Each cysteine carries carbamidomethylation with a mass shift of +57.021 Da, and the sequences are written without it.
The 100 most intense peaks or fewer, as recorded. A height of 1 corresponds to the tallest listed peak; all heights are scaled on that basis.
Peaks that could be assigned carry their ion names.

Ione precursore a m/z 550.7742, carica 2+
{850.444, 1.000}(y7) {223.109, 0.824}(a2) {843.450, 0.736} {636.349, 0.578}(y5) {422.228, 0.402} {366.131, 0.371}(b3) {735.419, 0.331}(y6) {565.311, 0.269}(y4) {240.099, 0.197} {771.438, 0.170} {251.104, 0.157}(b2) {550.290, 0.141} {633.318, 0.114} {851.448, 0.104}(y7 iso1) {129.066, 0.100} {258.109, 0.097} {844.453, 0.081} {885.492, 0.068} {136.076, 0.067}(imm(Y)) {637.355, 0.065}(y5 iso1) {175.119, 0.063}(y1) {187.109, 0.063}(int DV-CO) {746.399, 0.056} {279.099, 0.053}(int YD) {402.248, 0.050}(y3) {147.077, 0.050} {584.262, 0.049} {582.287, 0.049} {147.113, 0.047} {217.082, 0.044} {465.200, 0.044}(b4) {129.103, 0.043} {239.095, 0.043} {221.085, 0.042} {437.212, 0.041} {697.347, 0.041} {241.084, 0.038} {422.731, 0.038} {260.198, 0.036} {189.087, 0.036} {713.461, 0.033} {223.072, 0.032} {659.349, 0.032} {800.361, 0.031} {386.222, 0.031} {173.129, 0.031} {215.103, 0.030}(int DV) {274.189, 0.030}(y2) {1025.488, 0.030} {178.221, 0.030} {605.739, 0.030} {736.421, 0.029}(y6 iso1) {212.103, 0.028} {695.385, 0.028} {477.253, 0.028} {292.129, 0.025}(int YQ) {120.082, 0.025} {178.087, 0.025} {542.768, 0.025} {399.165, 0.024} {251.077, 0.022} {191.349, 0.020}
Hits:
#1 SYDVAYQVR, probability 99%
Calculated monoisotopic mass: 1099.5298 Da | Precursor error: +3.7 ppm | Backbone bonds with an ion: 7 of 8 | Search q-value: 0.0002 | Precursor neutral mass: 1099.534 Da | Stretches of unproven order: S1-Y2

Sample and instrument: The sample was digested using trypsin. Spectra were recorded on Orbitrap Fusion Lumos using HCD fragmentation.